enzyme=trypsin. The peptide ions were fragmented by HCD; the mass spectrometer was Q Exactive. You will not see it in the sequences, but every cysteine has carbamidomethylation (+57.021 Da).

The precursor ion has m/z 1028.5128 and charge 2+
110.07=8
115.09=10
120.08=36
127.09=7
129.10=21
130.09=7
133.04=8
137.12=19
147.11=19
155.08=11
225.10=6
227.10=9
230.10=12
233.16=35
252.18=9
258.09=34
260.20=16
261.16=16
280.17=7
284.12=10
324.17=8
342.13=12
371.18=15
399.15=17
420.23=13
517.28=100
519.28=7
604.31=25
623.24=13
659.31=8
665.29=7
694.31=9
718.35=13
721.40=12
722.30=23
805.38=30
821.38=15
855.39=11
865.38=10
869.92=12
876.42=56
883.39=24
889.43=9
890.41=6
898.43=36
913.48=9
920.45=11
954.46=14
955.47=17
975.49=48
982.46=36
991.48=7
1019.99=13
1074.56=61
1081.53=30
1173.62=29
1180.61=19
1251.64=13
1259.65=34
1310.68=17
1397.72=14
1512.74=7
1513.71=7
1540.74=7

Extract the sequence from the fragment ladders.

The 2+ precursor at m/z 1028.5128 corresponds to a neutral mass of 2055.011 Da.

y series | from C-terminus | start H2O + H+ (19.018):
y1 147.11: +128.09 = K
y2 260.20: +113.09 = L/I
y3 420.23: +160.03 = C(+57.02)
y4 517.28: +97.05 = P
y5 604.31: +87.03 = S
y6 718.35: +114.04 = N
y7 805.38: +87.03 = S
y8 876.42: +71.04 = A
y9 975.49: +99.07 = V
y10 1074.56: +99.07 = V
y11 1173.62: +99.06 = V
y12 1310.68: +137.06 = H
y13 1397.72: +87.04 = S
y14 1512.74: +115.02 = D
Step from the last y ion to MH+: 543.28 = a gap of unknown composition

b-ion ladder, read starting at the N-terminus, from a single proton (1.007):
b2 261.16: +260.15 = a gap, perhaps F + L/I
b ion 659.31: +398.15 = a gap of unknown composition
b ion 883.39: +224.08 = a gap, perhaps H + S
b ion 982.46: +99.07 = V
b ion 1081.53: +99.07 = V
b ion 1180.61: +99.08 = V
b ion 1251.64: +71.03 = A

From b 261.16, y 1512.74 and the neutral mass: 283.13 = a gap, perhaps P + W

Together the steps give [260.15 Da][283.13 Da]DSHVVVASNSPCLK, with each open stretch written as its mass. L stands for leucine or isoleucine, which have the same mass.

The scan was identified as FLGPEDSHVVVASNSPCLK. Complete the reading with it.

- FL: calculated 260.152, observed 260.15
- GPE: calculated 283.117, observed 283.13
Whole peptide: calculated 2055.010 Da, measured 2055.011.

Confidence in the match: 99%
Interpreted peaks:
m/z 110.07: imm(H)
m/z 120.08: imm(F)
m/z 127.09: internal GP-CO
m/z 129.10: y1-H2O
m/z 130.09: y1-NH3
m/z 133.04: imm(C(cam))
m/z 147.11: y1
m/z 155.08: internal GP
m/z 225.10: internal SH
m/z 227.10: internal PE
m/z 230.10: internal PC-CO
m/z 233.16: a2
m/z 258.09: internal PC
m/z 260.20: y2
m/z 261.16: b2
m/z 284.12: internal GPE
m/z 324.17: internal SHV
m/z 342.13: internal PED
m/z 371.18: internal PCL
m/z 399.15: internal GPED
m/z 420.23: y3
m/z 517.28: y4
m/z 604.31: y5
m/z 659.31: b6
m/z 665.29: internal PEDSHV
m/z 718.35: y6
m/z 805.38: y7
m/z 855.39: a8
m/z 865.38: b8-H2O
m/z 869.92: y16^2
m/z 876.42: y8
m/z 883.39: b8
m/z 889.43: y17-H2O^2
m/z 890.41: b17-NH3^2
m/z 898.43: y17^2
m/z 954.46: a9
m/z 975.49: y9
m/z 982.46: b9
m/z 1019.99: prec-NH3^2
m/z 1074.56: y10
m/z 1081.53: b10
m/z 1173.62: y11
m/z 1180.61: b11
m/z 1251.64: b12
m/z 1310.68: y12
m/z 1397.72: y13
m/z 1512.74: y14